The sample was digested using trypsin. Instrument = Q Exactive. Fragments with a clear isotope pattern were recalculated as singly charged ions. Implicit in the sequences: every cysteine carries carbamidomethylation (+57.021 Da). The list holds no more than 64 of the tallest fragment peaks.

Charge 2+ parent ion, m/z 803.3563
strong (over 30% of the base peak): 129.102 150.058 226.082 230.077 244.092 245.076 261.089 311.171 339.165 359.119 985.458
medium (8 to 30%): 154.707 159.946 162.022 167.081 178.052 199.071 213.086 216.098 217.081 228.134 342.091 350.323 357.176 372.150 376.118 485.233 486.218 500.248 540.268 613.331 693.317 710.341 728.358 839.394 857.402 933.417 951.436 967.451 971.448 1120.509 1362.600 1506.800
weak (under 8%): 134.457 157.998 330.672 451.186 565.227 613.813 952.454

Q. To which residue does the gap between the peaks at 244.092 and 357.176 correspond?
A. Observed difference: 113.084. Matching residue: leucine or isoleucine (L/I). Residue mass: 113.084.

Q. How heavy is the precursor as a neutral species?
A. 1604.698 Da; that is (m/z − 1.00728) times 2.

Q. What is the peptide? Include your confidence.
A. ENIEKNEQINDEM
Match probability: 0.99

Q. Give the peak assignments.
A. b2 244.092; y2-H2O 261.089; internal DE 245.076; internal ND 230.077; internal NDE 359.119; b2-H2O 226.082; y1 150.058; b3-H2O 339.165; b8 985.458; internal DE-CO 217.081; b7-H2O 839.394; internal NEQ 372.150; internal NI 228.134; b7 857.402; internal KNEQ 500.248; b3 357.176; y3-H2O 376.118; b8-H2O 967.451; a2 216.098; internal NEQI 485.233; b6-H2O 710.341; y9 1120.509; b4 486.218; y11 1362.600; b6 728.358

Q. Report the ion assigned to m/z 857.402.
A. The ion observed at m/z 857.402 is b7. It represents the first 7 residues (ENIEKNE), charge 1+.

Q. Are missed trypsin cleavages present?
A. The sequence shows 1: after K5.

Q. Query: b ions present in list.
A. b2, b3, b4, b6, b7 and b8.